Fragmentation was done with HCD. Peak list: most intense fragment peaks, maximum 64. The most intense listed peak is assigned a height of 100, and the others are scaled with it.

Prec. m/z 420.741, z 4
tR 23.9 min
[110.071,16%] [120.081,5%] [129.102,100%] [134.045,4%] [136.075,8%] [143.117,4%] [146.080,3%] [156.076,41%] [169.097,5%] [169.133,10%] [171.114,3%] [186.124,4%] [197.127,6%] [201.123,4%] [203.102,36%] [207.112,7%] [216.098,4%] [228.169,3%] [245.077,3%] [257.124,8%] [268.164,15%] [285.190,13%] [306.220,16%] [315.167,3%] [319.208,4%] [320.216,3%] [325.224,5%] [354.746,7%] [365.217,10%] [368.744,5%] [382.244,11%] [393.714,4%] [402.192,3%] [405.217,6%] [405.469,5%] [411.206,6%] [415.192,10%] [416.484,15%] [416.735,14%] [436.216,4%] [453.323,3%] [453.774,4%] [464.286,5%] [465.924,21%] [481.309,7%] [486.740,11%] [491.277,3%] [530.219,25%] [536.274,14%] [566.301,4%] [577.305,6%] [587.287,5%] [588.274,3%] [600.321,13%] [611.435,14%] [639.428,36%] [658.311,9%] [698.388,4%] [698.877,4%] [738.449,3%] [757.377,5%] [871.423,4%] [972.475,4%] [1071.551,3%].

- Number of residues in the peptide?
  A total of 16 residues.

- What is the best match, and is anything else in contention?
  KGVPVKVTNVKDGTTH [firm, 99%]

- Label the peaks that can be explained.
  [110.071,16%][imm. H] [120.081,5%][n/a] [129.102,100%][n/a] [134.045,4%][n/a] [136.075,8%][n/a] [143.117,4%][n/a] [146.080,3%][n/a] [156.076,41%][y1+] [169.097,5%][b2-NH3+] [169.133,10%][internal-VP-CO] [171.114,3%][n/a] [186.124,4%][b2+] [197.127,6%][internal-VP] [201.123,4%][internal-VT] [203.102,36%][internal-TT] [207.112,7%][n/a] [216.098,4%][internal-TN] [228.169,3%][internal-VK] [245.077,3%][n/a] [257.124,8%][y2+] [268.164,15%][b3-NH3+] [285.190,13%][b3+] [306.220,16%][n/a] [315.167,3%][internal-VTN] [319.208,4%][n/a] [320.216,3%][n/a] [325.224,5%][internal-PVK] [354.746,7%][b7++] [365.217,10%][b4-NH3+] [368.744,5%][n/a] [382.244,11%][b4+] [393.714,4%][n/a] [402.192,3%][n/a] [405.217,6%][n/a] [405.469,5%][n/a] [411.206,6%][n/a] [415.192,10%][y4+] [416.484,15%][parent-NH3++++] [416.735,14%][parent-NH3++++ isotope] [436.216,4%][y8++] [453.323,3%][n/a] [453.774,4%][b9-NH3++] [464.286,5%][b5-NH3+] [465.924,21%][y13+++] [481.309,7%][b5+] [486.740,11%][y9++] [491.277,3%][n/a] [530.219,25%][y5+] [536.274,14%][y10++] [566.301,4%][n/a] [577.305,6%][n/a] [587.287,5%][n/a] [588.274,3%][n/a] [600.321,13%][y11++] [611.435,14%][n/a] [639.428,36%][n/a] [658.311,9%][y6+] [698.388,4%][y13++] [698.877,4%][n/a] [738.449,3%][n/a] [757.377,5%][y7+] [871.423,4%][y8+] [972.475,4%][y9+] [1071.551,3%][y10+].

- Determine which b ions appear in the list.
  b2, b3, b4, b5 and b7.

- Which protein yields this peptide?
  Argininosuccinate synthase (ASS1, P00966), residues 229 to 244.